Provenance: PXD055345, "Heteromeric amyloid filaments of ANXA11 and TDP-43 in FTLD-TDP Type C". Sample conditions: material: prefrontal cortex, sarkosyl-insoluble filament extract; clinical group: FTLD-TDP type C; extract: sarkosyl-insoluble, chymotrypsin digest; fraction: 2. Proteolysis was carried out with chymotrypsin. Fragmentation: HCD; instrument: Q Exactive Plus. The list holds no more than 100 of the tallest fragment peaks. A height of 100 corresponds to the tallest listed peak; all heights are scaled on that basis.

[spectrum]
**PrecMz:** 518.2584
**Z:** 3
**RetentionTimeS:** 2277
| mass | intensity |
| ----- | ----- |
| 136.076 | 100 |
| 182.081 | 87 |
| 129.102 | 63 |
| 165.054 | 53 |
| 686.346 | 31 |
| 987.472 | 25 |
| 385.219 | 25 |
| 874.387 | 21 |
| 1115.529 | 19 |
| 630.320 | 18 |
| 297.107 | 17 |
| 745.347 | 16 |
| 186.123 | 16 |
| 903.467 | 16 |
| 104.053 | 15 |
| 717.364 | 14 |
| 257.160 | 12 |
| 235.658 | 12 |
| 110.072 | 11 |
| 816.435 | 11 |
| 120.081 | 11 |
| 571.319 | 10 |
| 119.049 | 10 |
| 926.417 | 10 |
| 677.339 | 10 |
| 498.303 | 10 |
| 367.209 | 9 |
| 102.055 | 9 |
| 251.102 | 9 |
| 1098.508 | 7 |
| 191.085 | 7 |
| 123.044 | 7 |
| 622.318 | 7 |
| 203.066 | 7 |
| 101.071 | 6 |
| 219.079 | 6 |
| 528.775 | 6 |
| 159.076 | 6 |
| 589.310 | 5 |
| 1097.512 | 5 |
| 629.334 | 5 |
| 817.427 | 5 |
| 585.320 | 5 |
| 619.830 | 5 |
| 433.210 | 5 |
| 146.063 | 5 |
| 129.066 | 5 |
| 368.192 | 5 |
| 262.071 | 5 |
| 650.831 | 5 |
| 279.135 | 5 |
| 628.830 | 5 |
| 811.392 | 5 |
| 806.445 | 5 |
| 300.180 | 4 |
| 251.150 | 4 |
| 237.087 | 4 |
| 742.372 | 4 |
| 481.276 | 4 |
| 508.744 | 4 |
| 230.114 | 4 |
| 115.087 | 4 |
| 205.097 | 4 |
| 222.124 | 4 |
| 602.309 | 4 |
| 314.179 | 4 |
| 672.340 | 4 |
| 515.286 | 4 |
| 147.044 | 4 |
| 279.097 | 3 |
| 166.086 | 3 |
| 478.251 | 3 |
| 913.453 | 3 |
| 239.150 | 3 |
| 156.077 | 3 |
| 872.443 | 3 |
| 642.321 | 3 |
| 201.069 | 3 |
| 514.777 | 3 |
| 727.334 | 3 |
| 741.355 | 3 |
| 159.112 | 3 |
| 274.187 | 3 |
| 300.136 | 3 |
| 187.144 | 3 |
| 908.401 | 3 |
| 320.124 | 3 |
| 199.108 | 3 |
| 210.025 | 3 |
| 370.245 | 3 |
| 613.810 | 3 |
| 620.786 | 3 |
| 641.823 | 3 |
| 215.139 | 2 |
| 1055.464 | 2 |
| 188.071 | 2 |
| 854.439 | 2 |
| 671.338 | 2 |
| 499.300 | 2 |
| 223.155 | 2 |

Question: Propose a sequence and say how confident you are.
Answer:
1. AGKQLEDGRTLSDY (99%)

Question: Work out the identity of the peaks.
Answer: 101.071 [a2], 102.055 [immonium E], 120.081 [b3-18(2+)], 129.066 [b2], 136.076 [immonium Y], 182.081 [y1], 186.123 [internal GK], 187.144 [internal TL-28], 203.066 [internal SD], 215.139 [internal TL], 239.150 [b3-18], 257.160 [b3], 279.097 [y2-18], 297.107 [y2], 314.179 [b6(2+)], 367.209 [b4-18], 368.192 [b4-17], 370.245 [internal KQL], 385.219 [b4], 478.251 [b9(2+)], 481.276 [b5-17], 498.303 [b5], 528.775 [b10(2+)], 585.320 [b11(2+)], 619.830 [b12-18(2+)], 628.830 [b12(2+)], 629.334 [b12(2+) iso1], 677.339 [b13-18(2+)], 686.346 [b13(2+)], 742.372 [b7], 811.392 [y7], 908.401 [y8-18], 926.417 [y8], 1055.464 [y9]